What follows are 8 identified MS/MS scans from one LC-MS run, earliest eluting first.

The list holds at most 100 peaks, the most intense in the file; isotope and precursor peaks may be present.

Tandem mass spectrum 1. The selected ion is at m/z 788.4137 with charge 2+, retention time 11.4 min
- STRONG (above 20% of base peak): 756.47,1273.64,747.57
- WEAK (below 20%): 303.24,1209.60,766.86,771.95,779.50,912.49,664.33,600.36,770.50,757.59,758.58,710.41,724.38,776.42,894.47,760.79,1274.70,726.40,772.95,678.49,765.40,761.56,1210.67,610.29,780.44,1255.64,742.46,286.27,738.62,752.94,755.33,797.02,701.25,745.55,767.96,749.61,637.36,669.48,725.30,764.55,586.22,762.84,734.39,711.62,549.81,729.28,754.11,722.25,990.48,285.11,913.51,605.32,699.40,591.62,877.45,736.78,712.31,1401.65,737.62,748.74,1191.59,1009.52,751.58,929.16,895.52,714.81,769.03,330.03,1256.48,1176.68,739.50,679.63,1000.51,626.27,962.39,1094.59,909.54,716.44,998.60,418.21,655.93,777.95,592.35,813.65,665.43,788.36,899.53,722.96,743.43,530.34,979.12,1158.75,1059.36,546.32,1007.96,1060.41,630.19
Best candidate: (+229.16)-M(+15.99)TADGRLPADQR (90%)
Order taken from the database: T2-D4, G5-D10, Q11-R12
Ion assignments: b10+ at 1273.64, y2+ at 303.24, parent-H2O++ at 779.50, y8+ at 912.49, b4+ at 664.33, y11++ at 600.36, y8-H2O+ at 894.47, b10+ 13C at 1274.70, y8+ 13C at 913.51, y8-H2O+ 13C at 895.52, b4+ 13C at 665.43

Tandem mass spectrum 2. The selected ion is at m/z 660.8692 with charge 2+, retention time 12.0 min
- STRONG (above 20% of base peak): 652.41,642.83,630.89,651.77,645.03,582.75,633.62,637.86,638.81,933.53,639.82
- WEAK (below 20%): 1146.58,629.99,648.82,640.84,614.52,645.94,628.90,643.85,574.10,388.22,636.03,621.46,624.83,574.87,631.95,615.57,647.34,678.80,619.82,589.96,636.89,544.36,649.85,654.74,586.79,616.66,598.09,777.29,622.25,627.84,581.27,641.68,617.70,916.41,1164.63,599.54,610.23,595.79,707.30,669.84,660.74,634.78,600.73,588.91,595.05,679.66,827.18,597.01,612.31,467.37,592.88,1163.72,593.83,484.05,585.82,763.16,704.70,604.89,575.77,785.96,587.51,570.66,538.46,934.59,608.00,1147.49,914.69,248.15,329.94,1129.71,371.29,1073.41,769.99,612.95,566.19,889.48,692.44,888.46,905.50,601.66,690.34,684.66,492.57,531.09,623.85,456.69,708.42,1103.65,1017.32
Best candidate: (+229.16)-GTRYPEVNR (90%)
Order taken from the database: G1-R3, P5-N8
Ion assignments: parent-H2O++ at 651.77, y7+ or b6+ at 933.53, b8+ at 1146.58, y5+ at 614.52, y3+ or b2+ at 388.22, b3+ at 544.36, b8+ 13C at 1147.49, b4-NH3+ at 690.34

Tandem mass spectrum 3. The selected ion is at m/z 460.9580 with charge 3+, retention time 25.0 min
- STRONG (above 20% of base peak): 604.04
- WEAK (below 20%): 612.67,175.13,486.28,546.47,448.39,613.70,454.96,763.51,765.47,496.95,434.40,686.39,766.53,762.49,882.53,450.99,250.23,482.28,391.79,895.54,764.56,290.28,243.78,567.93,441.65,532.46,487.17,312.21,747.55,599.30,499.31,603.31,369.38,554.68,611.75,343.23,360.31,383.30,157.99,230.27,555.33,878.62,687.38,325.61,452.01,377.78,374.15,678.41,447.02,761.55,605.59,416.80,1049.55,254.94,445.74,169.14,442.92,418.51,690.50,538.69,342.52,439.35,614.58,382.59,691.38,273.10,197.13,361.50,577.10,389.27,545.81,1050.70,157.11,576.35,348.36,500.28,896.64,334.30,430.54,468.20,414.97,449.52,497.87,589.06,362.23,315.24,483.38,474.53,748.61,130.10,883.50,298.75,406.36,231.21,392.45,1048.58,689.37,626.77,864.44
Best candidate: (+229.16)-IRPVSLPVDR (99%)
Order taken from the database: I1-R2, P3-V4
Ion assignments: b9++ at 604.04, y1+ at 175.13, y4+ at 486.28, b8++ at 546.47, b6++ at 448.39, parent-H2O+++ at 454.96, b5-NH3+ at 765.47, b7++ at 496.95, y6+ at 686.39, y8+ at 882.53, b2++ at 250.23, b2-NH3+ at 482.28, b5++ at 391.79, b6+ at 895.54, y2+ at 290.28, y4++ at 243.78, y4+ 13C at 487.17, y5+ at 599.30, b2+ at 499.31, y6+ 13C at 687.38, b2+ 13C at 500.28, b6+ 13C at 896.64, b2-NH3+ 13C at 483.38, y8+ 13C at 883.50

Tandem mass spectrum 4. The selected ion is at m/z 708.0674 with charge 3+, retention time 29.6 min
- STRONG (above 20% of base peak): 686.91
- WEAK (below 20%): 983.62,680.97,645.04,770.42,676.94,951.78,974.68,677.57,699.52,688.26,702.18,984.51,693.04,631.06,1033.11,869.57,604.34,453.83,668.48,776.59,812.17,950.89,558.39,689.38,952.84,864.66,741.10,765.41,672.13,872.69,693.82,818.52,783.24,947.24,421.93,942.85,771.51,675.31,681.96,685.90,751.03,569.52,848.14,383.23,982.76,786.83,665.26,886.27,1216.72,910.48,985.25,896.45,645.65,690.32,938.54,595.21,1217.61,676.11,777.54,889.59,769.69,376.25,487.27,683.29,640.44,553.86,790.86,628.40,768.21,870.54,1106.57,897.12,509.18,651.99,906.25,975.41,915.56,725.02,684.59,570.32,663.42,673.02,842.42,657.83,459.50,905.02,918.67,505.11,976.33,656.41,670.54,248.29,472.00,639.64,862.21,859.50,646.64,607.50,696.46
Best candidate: (+229.16)-TGVAPDVFAENM(+15.99)K(+229.16)LR (90%)
Order taken from the database: T1-D6, V7-L14
Ion assignments: b6+ at 770.42, y9++ at 676.94, b14++ at 974.68, b6+ 13C at 771.51

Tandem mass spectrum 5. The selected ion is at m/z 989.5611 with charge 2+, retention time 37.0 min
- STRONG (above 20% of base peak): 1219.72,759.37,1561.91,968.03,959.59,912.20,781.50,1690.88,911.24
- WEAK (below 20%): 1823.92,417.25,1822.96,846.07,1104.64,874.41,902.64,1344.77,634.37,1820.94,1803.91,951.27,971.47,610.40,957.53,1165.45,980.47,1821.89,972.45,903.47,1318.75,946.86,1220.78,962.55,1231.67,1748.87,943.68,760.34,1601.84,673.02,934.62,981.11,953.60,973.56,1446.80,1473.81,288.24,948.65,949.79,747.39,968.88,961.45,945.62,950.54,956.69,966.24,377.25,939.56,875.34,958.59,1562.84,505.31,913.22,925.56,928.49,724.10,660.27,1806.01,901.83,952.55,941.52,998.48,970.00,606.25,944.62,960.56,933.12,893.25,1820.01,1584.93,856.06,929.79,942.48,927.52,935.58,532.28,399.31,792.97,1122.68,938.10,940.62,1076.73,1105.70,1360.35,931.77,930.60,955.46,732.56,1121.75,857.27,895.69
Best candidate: (+229.16)-FQELK(+229.16)DVQDELR (99%)
Order taken from the database: none
Ion assignments: b6+ at 1219.72, y6+ at 759.37, b9+ at 1561.91, b9++ at 781.50, b10+ at 1690.88, y3+ at 417.25, b10++ at 846.07, b5+ at 1104.64, y7+ at 874.41, b11++ at 902.64, y9+ at 1344.77, b3+ at 634.37, b11+ at 1803.91, b6++ at 610.40, parent-H2O++ at 980.47, b7+ at 1318.75, b6+ 13C at 1220.78, y8+ at 1231.67, y6+ 13C at 760.34, y11+ at 1601.84, y9++ at 673.02, b8+ at 1446.80, y10+ at 1473.81, y2+ at 288.24, b4+ at 747.39, b1+ at 377.25, y7+ 13C at 875.34, b9+ 13C at 1562.84, b2+ at 505.31, y5+ at 660.27, a3+ at 606.25, y11-NH3+ at 1584.93, y4+ at 532.28, y3-H2O+ at 399.31, a5+ at 1076.73, b5+ 13C at 1105.70

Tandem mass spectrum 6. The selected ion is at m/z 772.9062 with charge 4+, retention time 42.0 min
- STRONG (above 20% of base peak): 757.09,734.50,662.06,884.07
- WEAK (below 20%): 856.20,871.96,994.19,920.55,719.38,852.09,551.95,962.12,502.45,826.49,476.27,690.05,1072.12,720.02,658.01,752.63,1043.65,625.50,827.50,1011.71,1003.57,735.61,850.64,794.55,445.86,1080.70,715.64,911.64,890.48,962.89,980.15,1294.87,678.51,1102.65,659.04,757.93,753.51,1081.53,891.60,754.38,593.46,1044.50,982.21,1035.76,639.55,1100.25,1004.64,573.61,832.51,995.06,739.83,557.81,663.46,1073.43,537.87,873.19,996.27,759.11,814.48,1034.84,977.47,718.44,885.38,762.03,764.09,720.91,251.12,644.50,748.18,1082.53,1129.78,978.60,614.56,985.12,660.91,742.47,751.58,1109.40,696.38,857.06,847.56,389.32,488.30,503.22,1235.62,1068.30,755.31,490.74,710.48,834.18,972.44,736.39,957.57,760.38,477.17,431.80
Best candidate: (+229.16)-RDYLLLVM(+15.99)EGTDDGRLLEYDTVTR (99%)
Order taken from the database: R1-D2, Y3-L5, G10-D12, G14-D20, T21-R24
Ion assignments: y11++ at 662.06, b13++ at 884.07, y15++ at 856.20, b20+++ at 871.96, y17++ at 994.19, y16++ at 920.55, y12++ at 719.38, b7++ or y14+++ at 551.95, b6++ at 502.45, b12++ at 826.49, y4+ at 476.27, b9++ at 690.05, y18++ at 1043.65, b6+ at 1003.57, b5+ at 890.48, y22++ at 1294.87, b7+ at 1102.65, b5+ 13C at 891.60, y19++ at 1100.25, b6+ 13C at 1004.64, y4+ 13C at 477.17

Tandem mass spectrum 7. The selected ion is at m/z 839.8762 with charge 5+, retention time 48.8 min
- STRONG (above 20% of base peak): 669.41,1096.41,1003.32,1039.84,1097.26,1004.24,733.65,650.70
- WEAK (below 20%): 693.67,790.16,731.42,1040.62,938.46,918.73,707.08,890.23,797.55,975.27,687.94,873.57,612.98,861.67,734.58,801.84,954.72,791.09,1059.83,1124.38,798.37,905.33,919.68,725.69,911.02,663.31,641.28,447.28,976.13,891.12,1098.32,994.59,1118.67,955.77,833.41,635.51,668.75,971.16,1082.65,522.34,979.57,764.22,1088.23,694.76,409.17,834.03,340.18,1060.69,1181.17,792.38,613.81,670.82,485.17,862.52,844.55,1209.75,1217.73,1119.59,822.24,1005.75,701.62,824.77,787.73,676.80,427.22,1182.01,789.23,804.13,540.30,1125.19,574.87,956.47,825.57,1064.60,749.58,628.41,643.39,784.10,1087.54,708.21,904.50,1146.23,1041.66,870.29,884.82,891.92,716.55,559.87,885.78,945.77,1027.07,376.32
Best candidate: (+229.16)-IAELEM(+15.99)GLLHLQQNIEIPEISLPIHPM(+15.99)ITNVAK(+229.16) (90%)
Order taken from the database: I1-L11, I20-S21, L22-V31, A32-K33
Ion assignments: y16+++ at 669.41, b17++ at 1096.41, y16++ at 1003.32, b16++ at 1039.84, b11++ or y11++ at 733.65, y12++ at 790.16, b14++ at 918.73, y17+++ at 707.08, y14++ at 890.23, b12++ at 797.55, b15++ at 975.27, b13++ at 861.67, y15++ at 954.72, y17++ at 1059.83, y18++ at 1124.38, y22+++ at 911.02, y2+ at 447.28

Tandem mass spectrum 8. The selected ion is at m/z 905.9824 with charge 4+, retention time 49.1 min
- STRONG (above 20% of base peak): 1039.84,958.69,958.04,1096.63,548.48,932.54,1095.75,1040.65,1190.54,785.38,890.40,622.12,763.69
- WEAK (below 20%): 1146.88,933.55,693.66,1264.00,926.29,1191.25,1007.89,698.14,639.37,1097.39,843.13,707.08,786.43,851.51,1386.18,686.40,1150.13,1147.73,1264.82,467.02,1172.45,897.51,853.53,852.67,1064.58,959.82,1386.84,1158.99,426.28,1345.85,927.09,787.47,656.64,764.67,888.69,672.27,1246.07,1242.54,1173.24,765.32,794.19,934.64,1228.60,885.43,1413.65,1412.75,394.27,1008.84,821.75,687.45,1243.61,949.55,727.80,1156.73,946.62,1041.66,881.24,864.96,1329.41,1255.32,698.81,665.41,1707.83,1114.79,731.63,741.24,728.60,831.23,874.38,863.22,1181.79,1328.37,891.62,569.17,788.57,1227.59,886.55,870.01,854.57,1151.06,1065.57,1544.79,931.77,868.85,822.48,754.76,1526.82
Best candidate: (+229.16)-NNIDVFYFSTLYPLHILFVEDGK(+229.16)M(+15.99)DR (99%)
Order taken from the database: N1-D4, T10-L11, P13-E20, G22-R26
Ion assignments: y15++ at 1039.84, y14++ at 958.04, y7++ or b7++ at 548.48, b6+ at 932.54, y7+ or b7+ at 1095.75, y18++ at 1190.54, b5+ at 785.38, b8++ at 622.12, y17++ at 1146.88, b6+ 13C at 933.55, y15+++ at 693.66, y19++ or b19++ at 1264.00, y14+++ at 639.37, y19+++ at 843.13, b5+ 13C at 786.43, y5+ at 851.51, b21++ at 1386.18, b4+ at 686.40, b10-H2O+ at 1412.75, b4+ 13C at 687.45, b20++ at 1328.37

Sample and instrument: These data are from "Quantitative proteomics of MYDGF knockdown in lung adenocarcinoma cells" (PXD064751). Sample from Homo sapiens. Protein in TEABC, TCEP reduction, MMTS alkylation, trypsin digestion, TMT 6-plex labelling and pooling; SCX fractionation then nano reversed-phase C18 LC-MS/MS on an Orbitrap Fusion Lumos. The protein sample was treated with trypsin for digestion. Spectra were acquired by CID fragmentation; the instrument was Orbitrap Fusion Lumos. Fragment m/z values are accurate only to about 0.5.